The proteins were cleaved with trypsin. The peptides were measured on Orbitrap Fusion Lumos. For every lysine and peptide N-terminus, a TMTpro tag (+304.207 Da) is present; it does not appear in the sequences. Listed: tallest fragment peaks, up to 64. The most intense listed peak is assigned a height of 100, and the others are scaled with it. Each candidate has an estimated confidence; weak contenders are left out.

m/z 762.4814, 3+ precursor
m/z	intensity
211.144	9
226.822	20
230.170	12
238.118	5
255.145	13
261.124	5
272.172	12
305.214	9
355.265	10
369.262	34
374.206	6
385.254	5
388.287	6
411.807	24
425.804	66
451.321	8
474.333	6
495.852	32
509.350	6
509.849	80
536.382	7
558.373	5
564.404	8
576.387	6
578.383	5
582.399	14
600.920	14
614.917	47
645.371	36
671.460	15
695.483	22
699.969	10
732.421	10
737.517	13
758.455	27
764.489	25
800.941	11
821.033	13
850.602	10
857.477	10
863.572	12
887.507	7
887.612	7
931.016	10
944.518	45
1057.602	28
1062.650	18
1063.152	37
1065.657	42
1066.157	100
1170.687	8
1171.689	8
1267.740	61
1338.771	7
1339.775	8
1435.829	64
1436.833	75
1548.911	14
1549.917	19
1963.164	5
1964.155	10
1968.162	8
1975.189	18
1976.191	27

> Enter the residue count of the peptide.
Length: 15 residues.

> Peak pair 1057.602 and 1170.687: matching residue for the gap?
Observed difference: 113.085. Matching residue: leucine or isoleucine (L/I). Residue mass: 113.084.

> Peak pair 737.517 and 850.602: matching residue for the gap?
Taking the difference yields 113.085, in agreement with leucine or isoleucine (L/I), residue mass 113.084.

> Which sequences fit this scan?
KLPAPLIGELPYLPR
Probability: 0.99

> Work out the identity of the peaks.
211.144 is int LP | 255.145 is y2-NH3 | 261.124 is int PY | 272.172 is y2 | 305.214 is cleaved tag | 369.262 is b1^2 | 374.206 is int LPY | 385.254 is y3 | 425.804 is b2^2 | 474.333 is b3^2 | 509.849 is b4^2 | 558.373 is b5^2 | 614.917 is b6^2 | 645.371 is y5 | 671.460 is b7^2 | 699.969 is b8^2 | 737.517 is b1 | 758.455 is y6 | 764.489 is b9^2 | 821.033 is b10^2 | 850.602 is b2 | 944.518 is y8 | 1057.602 is y9 | 1170.687 is y10 | 1171.689 is y10 13C | 1267.740 is y11 | 1338.771 is y12 | 1339.775 is y12 13C | 1435.829 is y13 | 1436.833 is y13 13C | 1548.911 is y14 | 1549.917 is y14 13C

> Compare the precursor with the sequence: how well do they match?
Since the calculated m/z is 762.4795, the error works out to +2.4 ppm.

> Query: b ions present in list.
b1, b2, b3, b4, b5, b6, b7, b8, b9 and b10.

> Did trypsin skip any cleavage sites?
Yes, 1; the enzyme did not cut after K1.